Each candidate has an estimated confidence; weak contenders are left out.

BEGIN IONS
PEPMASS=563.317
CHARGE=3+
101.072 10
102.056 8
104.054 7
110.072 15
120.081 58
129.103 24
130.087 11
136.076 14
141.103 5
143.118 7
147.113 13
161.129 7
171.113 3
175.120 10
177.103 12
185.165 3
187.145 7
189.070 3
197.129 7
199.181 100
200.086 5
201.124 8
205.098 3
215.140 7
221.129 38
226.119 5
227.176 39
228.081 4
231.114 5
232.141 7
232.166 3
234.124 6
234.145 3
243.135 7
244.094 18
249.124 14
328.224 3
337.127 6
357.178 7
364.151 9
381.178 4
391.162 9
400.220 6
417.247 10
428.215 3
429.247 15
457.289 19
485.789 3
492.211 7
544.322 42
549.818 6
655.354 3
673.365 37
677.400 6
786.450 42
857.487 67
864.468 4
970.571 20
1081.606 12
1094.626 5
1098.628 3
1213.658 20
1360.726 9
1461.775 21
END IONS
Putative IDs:
1. ILTFDQLALESPKGR, probability 99%
Mods: none | Monoisotopic mass: 1686.9305 Da | Intensity explained: 78% | Backbone bonds with an ion: 12 of 14 | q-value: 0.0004 | Protein: Large ribosomal subunit protein eL18 (Rpl18, P35980) | Residues: 120-134 | Precursor neutral mass: 1686.929 Da | Order not shown by the fragments: P12-K13
Peak labels: 199.181 = a2, 857.487 = y8, 120.081 = imm(F), 786.450 = y7, 544.322 = y5, 227.176 = b2, 221.129 = internal TF-CO, 673.365 = y6, 1461.775 = y13, 1213.658 = y11, 970.571 = y9, 457.289 = y4, 244.094 = internal DQ, 429.247 = y8++, 249.124 = internal TF, 1081.606 = y10-NH3, 175.120 = y1, 101.072 = imm(Q), 364.151 = internal TFD, 391.162 = internal FDQ, 1360.726 = y12, 102.056 = imm(E), 357.178 = internal DQL, 215.140 = internal LT, 187.145 = internal LT-CO, 492.211 = internal TFDQ, 243.135 = internal LE, 197.129 = internal LT-H2O, 232.141 = y2, 549.818 = y10++, 231.114 = internal TF-H2O, 328.224 = b3, 485.789 = y9++, 655.354 = y6-H2O, 1098.628 = y10, 428.215 = internal DQLA

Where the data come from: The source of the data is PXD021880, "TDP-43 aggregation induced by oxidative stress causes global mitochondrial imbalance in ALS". Sample species: Mus musculus. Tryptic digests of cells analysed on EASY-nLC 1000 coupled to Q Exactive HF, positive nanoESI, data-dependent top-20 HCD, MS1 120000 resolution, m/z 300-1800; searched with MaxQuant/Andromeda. Enzymatic digestion was performed using trypsin. Data were collected on Q Exactive HF. Where isotope peaks gave a fragment's charge, it was converted to its singly charged m/z.